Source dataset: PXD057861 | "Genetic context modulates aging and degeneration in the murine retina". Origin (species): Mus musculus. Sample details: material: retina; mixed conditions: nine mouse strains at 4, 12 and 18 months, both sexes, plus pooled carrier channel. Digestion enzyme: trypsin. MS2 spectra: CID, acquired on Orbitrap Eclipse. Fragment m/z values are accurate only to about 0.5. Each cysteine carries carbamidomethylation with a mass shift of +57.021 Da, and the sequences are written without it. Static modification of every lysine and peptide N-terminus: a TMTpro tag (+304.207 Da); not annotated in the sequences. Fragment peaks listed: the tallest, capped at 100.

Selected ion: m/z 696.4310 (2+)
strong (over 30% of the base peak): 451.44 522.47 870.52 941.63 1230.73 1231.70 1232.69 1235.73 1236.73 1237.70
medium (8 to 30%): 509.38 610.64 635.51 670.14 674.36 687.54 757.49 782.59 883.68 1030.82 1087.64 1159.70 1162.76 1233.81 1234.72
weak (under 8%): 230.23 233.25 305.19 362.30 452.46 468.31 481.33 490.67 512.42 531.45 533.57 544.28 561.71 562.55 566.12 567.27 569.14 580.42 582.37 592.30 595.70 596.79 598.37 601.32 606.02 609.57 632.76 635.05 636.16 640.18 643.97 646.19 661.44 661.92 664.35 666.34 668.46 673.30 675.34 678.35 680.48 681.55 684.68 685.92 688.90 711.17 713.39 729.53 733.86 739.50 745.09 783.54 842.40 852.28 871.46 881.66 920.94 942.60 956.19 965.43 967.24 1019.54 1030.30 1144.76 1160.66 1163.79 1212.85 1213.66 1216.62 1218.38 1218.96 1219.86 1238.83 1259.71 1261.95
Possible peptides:
1. GFTFLAK [0.99]
Modifications: only the fixed ones; Elemental formula: C55[13C]14H108N10[15N]4O15; Precursor error: +0.3 ppm; Explained intensity: 37%; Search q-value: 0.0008; Source protein: Ubiquitin-like modifier-activating enzyme ATG7 (Atg7, Q9D906); Location: 656-662; Protein's organism: Mus musculus; Precursor neutral mass: 1390.847 Da; Peptide ends: one end was not made by the enzyme
Peaks accounted for: 362.30 b1; 451.44 y1; 452.46 y1 M+1; 481.33 a2; 509.38 b2; 522.47 y2; 582.37 a3; 610.64 b3; 635.51 y3; 687.54 precursor-H2O++; 729.53 a4; 739.50 b4-H2O; 757.49 b4; 782.59 y4; 783.54 y4 M+1; 870.52 b5; 871.46 b5 M+1; 883.68 y5; 941.63 b6; 942.60 b6 M+1; 1030.82 y6